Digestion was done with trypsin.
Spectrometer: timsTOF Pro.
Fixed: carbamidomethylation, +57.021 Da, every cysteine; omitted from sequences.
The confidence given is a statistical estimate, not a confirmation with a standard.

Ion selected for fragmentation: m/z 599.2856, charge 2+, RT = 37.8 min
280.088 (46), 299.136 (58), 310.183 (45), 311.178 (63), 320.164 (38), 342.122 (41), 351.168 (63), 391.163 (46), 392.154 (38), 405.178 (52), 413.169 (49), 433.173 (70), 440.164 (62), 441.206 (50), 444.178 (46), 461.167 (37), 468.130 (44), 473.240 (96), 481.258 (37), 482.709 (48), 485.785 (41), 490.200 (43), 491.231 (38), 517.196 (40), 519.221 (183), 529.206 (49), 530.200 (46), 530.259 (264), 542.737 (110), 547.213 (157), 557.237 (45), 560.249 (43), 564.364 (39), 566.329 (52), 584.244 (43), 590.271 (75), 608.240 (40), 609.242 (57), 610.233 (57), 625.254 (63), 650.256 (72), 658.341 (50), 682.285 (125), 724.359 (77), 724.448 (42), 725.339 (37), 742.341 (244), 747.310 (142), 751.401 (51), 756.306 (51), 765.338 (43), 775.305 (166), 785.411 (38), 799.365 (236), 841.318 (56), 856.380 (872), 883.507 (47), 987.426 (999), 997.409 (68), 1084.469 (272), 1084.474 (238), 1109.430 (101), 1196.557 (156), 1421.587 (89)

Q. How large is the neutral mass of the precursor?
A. Neutral mass: 1196.557 Da; formula: (m/z − 1.00728) × 2.

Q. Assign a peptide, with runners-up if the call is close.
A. IPMGGPDGYYK (0.95)

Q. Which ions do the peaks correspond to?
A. {"433.173": "int. PDGY", "473.240": "y3", "530.259": "y4", "542.737": "y10++", "590.271": "precursor-H2O++", "725.339": "b8", "742.341": "y6", "799.365": "y7", "856.380": "y8", "987.426": "y9", "1084.474": "y10"}

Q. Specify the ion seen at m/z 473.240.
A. That's y3 at m/z 473.240, in other words the last 3 residues (YYK), charge 1+.